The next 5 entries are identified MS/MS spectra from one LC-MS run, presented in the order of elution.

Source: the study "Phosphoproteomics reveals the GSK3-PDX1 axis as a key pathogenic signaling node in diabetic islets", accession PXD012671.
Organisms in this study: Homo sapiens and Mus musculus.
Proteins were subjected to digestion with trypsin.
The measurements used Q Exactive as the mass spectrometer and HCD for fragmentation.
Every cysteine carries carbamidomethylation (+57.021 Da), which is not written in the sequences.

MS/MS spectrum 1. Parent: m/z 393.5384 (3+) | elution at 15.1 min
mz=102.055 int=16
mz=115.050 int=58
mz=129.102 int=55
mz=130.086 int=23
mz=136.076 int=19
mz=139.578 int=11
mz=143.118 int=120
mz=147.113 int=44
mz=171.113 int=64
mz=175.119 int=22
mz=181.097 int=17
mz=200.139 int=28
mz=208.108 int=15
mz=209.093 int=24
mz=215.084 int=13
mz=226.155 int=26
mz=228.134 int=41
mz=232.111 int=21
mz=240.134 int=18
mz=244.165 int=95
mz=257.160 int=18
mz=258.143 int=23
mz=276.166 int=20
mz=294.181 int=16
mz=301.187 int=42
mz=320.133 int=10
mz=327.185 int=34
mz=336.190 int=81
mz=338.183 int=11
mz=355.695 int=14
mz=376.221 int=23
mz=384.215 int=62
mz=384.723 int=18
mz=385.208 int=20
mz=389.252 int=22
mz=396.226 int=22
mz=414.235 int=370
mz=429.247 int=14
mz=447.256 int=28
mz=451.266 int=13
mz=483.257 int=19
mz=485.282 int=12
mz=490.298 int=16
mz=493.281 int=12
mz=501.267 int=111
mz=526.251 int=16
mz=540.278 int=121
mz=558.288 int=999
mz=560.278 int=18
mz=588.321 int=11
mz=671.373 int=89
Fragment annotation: 102.055 (imm E) | 175.119 (y(1)) | 240.134 (b(2)-18) | 258.143 (b(2)) | 276.166 (y(2)) | 389.252 (y(3)) | 490.298 (y(4))
Possible peptides:
1) KENSETTLTR | fairly high
Molecular formula: C47H83N15O20; Share of listed intensity explained: 5%; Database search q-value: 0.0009; Source protein: Ladinin-1 (LAD1, O00515); Measured neutral mass: 1177.593 Da

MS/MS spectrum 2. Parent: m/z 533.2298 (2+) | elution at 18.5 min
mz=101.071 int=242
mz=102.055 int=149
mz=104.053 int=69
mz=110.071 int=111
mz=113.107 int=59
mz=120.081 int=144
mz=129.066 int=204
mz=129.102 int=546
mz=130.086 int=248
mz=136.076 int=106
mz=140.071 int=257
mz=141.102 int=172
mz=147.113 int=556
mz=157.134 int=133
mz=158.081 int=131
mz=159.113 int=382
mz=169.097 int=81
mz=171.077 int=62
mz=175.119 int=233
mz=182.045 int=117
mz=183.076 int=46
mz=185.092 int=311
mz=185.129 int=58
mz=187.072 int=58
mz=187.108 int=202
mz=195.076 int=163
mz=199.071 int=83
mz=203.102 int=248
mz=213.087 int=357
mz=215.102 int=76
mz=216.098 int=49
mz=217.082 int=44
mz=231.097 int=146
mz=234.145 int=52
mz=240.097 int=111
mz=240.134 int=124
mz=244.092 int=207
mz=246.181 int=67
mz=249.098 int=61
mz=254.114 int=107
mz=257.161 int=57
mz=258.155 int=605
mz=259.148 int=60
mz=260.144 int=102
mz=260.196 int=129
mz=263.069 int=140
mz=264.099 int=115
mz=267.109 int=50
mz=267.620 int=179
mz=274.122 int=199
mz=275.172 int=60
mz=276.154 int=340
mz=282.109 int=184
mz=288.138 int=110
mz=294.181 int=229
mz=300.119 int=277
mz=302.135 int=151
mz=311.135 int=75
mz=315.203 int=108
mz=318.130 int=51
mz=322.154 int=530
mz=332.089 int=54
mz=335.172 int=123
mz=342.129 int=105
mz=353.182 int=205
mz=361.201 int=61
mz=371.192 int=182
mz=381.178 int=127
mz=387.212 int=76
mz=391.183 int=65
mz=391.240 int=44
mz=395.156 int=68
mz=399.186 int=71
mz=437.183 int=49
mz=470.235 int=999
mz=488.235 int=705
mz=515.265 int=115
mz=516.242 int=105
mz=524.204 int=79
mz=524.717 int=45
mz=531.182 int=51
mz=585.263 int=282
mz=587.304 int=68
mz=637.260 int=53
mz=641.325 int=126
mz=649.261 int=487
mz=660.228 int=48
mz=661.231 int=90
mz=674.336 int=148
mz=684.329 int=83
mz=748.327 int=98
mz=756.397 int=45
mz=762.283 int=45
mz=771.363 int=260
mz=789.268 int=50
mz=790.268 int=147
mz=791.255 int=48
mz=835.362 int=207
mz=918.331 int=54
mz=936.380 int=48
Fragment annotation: 102.055 (a(1)) | 104.053 (imm M) | 175.119 (y(1)) | 203.102 (a(2)) | 213.087 (b(2)-18) | 231.097 (b(2)) | 258.155 (y(2)-64) | 267.620 (y(4)(2+)) | 300.119 (b(3)-18) | 318.130 (b(3)) | 322.154 (y(2)) | 399.186 (b(4)-18) | 437.183 (y(3)) | 470.235 (y(4)-64) | 524.717 (precursor-17(2+)) | 585.263 (y(5)-64) | 649.261 (y(5)) | 684.329 (y(6)-64) | 748.327 (y(6)) | 771.363 (y(7)-64) | 835.362 (y(7))
Possible peptides:
1) ETSVDPDM[Oxidation]R | high
Molecular formula: C41H68N12O19S; Share of listed intensity explained: 34%; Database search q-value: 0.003; Source protein: Sepiapterin reductase (SPR, P35270); Measured neutral mass: 1064.445 Da

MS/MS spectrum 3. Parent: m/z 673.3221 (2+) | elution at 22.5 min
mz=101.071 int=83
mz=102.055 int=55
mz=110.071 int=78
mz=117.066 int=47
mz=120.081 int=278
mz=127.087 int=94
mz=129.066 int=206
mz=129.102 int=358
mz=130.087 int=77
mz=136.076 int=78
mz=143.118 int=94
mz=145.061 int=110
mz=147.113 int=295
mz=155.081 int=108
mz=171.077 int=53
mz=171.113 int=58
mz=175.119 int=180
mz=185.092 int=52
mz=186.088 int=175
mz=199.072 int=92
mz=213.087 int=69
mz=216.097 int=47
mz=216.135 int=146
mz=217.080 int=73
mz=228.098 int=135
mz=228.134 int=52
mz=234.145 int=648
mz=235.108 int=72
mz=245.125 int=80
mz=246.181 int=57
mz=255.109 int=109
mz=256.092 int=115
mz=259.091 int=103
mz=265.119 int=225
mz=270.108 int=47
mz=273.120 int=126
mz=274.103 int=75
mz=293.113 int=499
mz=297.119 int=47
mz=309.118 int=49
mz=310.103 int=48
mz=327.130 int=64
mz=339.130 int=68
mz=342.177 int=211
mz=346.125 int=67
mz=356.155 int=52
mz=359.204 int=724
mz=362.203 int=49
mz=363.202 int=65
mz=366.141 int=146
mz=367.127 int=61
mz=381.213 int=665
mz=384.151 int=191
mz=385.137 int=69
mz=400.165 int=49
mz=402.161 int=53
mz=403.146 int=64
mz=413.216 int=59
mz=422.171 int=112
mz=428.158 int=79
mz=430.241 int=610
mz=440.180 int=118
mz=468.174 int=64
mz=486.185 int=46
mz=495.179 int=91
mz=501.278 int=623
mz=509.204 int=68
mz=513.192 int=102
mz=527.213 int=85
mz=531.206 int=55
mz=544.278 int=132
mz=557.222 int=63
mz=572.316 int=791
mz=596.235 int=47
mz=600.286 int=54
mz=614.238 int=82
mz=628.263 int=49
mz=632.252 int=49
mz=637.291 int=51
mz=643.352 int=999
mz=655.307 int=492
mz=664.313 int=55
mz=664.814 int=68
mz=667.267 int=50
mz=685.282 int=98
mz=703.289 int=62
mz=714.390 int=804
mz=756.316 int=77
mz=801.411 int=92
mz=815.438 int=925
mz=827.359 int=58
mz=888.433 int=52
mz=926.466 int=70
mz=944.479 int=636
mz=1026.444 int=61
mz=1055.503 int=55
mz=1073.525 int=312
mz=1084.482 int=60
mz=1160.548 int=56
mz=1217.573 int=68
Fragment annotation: 101.071 (a(2)) | 102.055 (imm E) | 117.066 (internal-GS-28) | 129.066 (b(2)) | 145.061 (internal-GS) | 175.119 (y(1)) | 185.092 (internal-PS) | 186.088 (b(3)) | 216.097 (internal-AGS) | 245.125 (y(2)-17) | 255.109 (b(4)-18) | 256.092 (internal-GSE-18) | 259.091 (internal-EE) | 273.120 (b(4)) | 274.103 (internal-GSE) | 342.177 (y(3)-17) | 346.125 (internal-SEE) | 359.204 (y(3)) | 384.151 (b(5)-18) | 402.161 (b(5)) | 403.146 (internal-GSEE) | 413.216 (y(4)-17) | 430.241 (y(4)) | 501.278 (y(5)) | 513.192 (b(6)-18) | 531.206 (b(6)) | 572.316 (y(6)) | 600.286 (y(13)-18(2+)) | 614.238 (b(7)-18) | 632.252 (b(7)) | 643.352 (y(7)) | 664.313 (precursor-18(2+)) | 664.814 (precursor-17(2+)) | 685.282 (b(8)-18) | 703.289 (b(8)) | 714.390 (y(8)) | 756.316 (b(9)-18) | 815.438 (y(9)) | 827.359 (b(10)-18) | 926.466 (y(10)-18) | 944.479 (y(10)) | 1055.503 (y(11)-18) | 1073.525 (y(11)) | 1084.482 (b(13)) | 1160.548 (y(12)) | 1217.573 (y(13))
Possible peptides:
1) GAGSEETAAAAAPSR | high
Molecular formula: C53H88N18O23; Share of listed intensity explained: 59%; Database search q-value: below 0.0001; Source protein: AP-3 complex subunit beta-2 (AP3B2, Q13367); Measured neutral mass: 1344.630 Da

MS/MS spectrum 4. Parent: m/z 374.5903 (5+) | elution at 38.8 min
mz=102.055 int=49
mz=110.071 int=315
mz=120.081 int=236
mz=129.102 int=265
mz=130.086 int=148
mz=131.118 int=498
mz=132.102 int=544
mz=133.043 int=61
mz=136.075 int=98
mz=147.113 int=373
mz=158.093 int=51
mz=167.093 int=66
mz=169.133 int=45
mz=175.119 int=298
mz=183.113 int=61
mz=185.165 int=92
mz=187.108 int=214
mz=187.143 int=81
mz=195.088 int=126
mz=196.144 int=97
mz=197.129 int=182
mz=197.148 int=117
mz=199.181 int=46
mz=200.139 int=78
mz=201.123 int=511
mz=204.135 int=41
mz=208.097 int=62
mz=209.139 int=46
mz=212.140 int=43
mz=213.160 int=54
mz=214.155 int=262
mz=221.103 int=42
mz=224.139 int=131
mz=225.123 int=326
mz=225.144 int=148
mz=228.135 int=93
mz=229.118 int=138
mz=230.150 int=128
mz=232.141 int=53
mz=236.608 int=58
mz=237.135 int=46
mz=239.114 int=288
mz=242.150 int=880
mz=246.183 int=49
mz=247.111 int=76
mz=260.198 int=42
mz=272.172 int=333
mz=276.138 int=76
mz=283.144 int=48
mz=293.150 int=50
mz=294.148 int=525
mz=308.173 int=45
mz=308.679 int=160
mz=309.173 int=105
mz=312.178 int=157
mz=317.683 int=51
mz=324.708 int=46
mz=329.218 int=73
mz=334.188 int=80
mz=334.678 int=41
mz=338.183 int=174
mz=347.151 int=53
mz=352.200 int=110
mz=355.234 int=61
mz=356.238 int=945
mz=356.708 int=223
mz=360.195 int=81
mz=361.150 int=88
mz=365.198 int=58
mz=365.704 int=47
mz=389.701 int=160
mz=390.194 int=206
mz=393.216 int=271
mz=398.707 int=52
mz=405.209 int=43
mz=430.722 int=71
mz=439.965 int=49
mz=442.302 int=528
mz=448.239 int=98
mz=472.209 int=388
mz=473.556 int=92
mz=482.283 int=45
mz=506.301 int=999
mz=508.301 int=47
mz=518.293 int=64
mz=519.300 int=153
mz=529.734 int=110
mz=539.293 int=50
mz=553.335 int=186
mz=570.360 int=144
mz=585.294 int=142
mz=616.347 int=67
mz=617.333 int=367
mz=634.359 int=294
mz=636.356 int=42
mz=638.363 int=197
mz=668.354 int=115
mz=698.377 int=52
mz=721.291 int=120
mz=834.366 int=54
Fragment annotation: 102.055 (imm E) | 110.071 (imm H) | 133.043 (imm C(cam)) | 158.093 (y(1)-17) | 175.119 (y(1)) | 187.143 (a(2)) | 197.129 (b(2)-18) | 236.608 (y(3)(2+)) | 293.150 (y(4)(2+)) | 312.178 (y(2)) | 334.188 (b(3)-18) | 352.200 (b(3)) | 405.209 (y(6)-18(2+)) | 472.209 (y(3)) | 473.556 (y(12)(3+)) | 585.294 (y(4)) | 698.377 (y(5))
Possible peptides:
1) LTHVPQGHDGELLCHR | fairly high
Molecular formula: C79H125N27O24S; Share of listed intensity explained: 13%; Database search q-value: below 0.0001; Source protein: Epididymis-specific alpha-mannosidase (MAN2B2, Q9Y2E5); Measured neutral mass: 1867.915 Da

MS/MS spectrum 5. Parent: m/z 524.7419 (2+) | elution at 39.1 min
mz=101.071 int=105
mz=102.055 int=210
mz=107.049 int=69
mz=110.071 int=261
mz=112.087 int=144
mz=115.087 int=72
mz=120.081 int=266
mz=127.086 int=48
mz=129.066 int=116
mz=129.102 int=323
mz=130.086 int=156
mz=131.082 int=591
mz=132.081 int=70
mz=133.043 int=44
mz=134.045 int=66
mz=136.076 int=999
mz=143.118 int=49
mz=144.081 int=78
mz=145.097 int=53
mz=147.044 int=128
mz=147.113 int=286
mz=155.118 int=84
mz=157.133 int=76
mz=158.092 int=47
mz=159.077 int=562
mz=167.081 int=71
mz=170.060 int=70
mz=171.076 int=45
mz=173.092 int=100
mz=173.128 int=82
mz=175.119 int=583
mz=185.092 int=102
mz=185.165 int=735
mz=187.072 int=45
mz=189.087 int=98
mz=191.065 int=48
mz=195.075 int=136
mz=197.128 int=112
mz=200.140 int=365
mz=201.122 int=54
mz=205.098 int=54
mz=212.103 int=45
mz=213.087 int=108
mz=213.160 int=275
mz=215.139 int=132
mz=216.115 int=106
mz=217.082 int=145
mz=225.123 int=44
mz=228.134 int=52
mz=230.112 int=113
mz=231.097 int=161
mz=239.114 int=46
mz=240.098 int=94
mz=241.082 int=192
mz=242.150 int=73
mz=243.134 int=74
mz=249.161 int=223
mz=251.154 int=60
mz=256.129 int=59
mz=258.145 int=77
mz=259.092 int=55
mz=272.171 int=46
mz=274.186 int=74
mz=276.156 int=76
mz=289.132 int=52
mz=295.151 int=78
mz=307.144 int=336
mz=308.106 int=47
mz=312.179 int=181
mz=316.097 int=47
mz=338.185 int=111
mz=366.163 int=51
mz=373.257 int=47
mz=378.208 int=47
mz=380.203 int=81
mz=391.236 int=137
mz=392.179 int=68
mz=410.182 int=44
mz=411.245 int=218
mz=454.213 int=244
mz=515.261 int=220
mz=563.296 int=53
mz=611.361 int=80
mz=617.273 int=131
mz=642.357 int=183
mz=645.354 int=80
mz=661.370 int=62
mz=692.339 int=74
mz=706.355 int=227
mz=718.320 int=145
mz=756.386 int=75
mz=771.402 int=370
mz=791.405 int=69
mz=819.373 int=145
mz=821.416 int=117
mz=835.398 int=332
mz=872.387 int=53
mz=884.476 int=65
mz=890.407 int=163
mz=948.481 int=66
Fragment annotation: 120.081 (imm F) | 129.102 (y(1)-18) | 130.086 (y(1)-17) | 131.082 (a(2)) | 133.043 (imm C(cam)) | 136.076 (imm Y) | 147.113 (y(1)) | 159.077 (b(2)) | 212.103 (b(3)-18) | 230.112 (b(3)) | 289.132 (y(2)-18) | 307.144 (y(2)) | 366.163 (internal-TTY) | 410.182 (y(6)(2+)) | 454.213 (y(3)) | 617.273 (y(4)) | 718.320 (y(5)) | 819.373 (y(6)) | 872.387 (y(7)-18) | 890.407 (y(7))
Possible peptides:
1) SAATTYFCK | high
Molecular formula: C46H69N11O15S; Share of listed intensity explained: 33%; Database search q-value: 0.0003; Source protein: Platelet-activating factor acetylhydrolase 2, cytoplasmic (PAFAH2, Q99487); Measured neutral mass: 1047.469 Da